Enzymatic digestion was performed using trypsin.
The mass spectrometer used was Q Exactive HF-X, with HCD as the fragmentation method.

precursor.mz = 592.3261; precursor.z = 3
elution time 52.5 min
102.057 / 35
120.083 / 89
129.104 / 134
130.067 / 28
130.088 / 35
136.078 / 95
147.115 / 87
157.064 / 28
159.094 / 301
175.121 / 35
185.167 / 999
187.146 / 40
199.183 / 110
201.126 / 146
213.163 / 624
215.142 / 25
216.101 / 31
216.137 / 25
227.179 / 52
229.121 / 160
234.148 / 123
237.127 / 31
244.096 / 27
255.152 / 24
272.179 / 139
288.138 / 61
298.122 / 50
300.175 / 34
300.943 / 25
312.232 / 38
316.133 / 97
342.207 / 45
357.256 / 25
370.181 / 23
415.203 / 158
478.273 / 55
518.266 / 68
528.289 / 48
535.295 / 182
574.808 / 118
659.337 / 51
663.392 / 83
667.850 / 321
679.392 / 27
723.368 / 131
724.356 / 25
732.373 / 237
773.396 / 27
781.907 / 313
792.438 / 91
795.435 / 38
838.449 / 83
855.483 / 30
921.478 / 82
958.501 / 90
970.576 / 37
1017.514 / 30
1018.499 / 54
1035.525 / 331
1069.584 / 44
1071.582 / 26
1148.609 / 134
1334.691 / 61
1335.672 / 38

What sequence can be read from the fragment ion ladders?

At charge 3+, a precursor m/z of 592.3261 gives a neutral mass of 1773.956 Da.

y ions in order from the C-terminus, measured from water plus a proton (19.018):
y1 147.115: +128.097 = K
y2 234.148: +87.033 = S
y4 478.273: +244.125 = a gap (could be F + P, or L/I + M, in either order)
y5 535.295: +57.022 = G
y6 663.392: +128.097 = K
y7 792.438: +129.046 = E
y8 921.478: +129.040 = E
y9 1035.525: +114.047 = N
y10 1148.609: +113.084 = L/I
y11 1334.691: +186.082 = W
Gap from the last y ion to MH+: 440.27 = an unread stretch

The b-ion series, read from the N-terminus, with a start of 1.007 (one proton):
b2 213.163: +212.156 = a gap (could be L/I + V, in either order)
b3 312.232: +99.069 = V

The complement of y 1334.691 lies 129.05 from b 312.232: E

From these steps alone: {212.156}VEWLNEEKG{244.125}SK. Leu and Ile weigh the same, so both are written L.

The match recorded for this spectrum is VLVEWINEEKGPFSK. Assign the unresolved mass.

212.156 = VL (calculated 212.152)
244.125 = PF (calculated 244.121)
Whole peptide: calculated 1773.930 Da, measured 1773.956.

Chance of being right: 99%
Annotated peaks: {"a2": 185.17, "b2": 213.16, "y9": 1035.53, "y11^2": 667.85, "y13^2": 781.91, "immonium W": 159.09, "y12^2": 732.37, "y5": 535.30, "int VE": 229.12, "int VEW": 415.20, "int VE-CO": 201.13, "int WI-CO": 272.18, "y10": 1148.61, "y1-H2O": 129.10, "y12-H2O^2": 723.37, "y2": 234.15, "y10^2": 574.81, "int EW": 316.13, "y7": 792.44, "immonium F": 120.08, "y1": 147.12, "y6": 663.39, "y14^2": 838.45, "y8": 921.48, "y9^2": 518.27, "int EW-CO": 288.14, "y11": 1334.69, "y4": 478.27, "y9-NH3": 1018.50, "y11-NH3^2": 659.34, "int EW-H2O": 298.12, "int LVEW": 528.29, "int LVE": 342.21, "b3": 312.23, "immonium E": 102.06, "y1-NH3": 130.09, "int WI": 300.18, "int NE-CO": 216.10, "y9-H2O": 1017.51, "int NE": 244.10, "y13-NH3^2": 773.40, "y2-H2O": 216.14}